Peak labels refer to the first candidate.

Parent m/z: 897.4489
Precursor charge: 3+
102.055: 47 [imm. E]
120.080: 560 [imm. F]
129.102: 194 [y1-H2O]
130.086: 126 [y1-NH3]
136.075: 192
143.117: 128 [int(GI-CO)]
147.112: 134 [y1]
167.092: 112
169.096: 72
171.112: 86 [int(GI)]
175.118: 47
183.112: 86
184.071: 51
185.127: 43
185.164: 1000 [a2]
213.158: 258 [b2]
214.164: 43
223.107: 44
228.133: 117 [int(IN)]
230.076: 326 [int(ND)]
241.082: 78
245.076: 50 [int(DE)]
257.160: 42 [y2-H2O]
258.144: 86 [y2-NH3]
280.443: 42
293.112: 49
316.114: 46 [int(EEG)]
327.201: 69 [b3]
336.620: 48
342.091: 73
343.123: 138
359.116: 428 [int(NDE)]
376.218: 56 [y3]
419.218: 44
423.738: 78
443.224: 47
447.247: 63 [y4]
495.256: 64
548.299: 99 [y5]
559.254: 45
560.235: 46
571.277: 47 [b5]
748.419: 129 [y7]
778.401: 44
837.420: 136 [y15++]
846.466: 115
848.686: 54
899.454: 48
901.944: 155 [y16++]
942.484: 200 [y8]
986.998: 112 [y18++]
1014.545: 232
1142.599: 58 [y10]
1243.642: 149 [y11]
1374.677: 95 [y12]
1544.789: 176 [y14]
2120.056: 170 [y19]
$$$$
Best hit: VINDEFGIEEGLMTTVH[Carbamidomethyl]SITATQK
Conf.: good, 90%
PTMs: carbamidomethylation on H17 | Formula: C116H188N30O41S | Calculated mass: 2689.3269 Da | Precursor error: -0.8 ppm | Backbone bonds with an ion: 16 of 23 | Protein: Glyceraldehyde-3-phosphate dehydrogenase (DASC09_001690, A0AAV5QDP2) | Observed mass: 2689.325 Da | Order not shown by the fragments: V1-I2, D4-E5, G7-I8, G11-L12, T15-V16, S18-I19, T22-Q23

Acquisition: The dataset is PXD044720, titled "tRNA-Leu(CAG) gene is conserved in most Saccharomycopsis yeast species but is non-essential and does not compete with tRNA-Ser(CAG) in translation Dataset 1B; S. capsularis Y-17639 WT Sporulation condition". This one is from Saccharomycopsis capsularis. The sample: strain: Y-17639; genotype: wild type; material: cells; medium: YM agar; time: 24 days; condition: sporulation. enzyme=trypsin. Instrument | Q Exactive. Note that fragments of known charge are reported as if singly charged.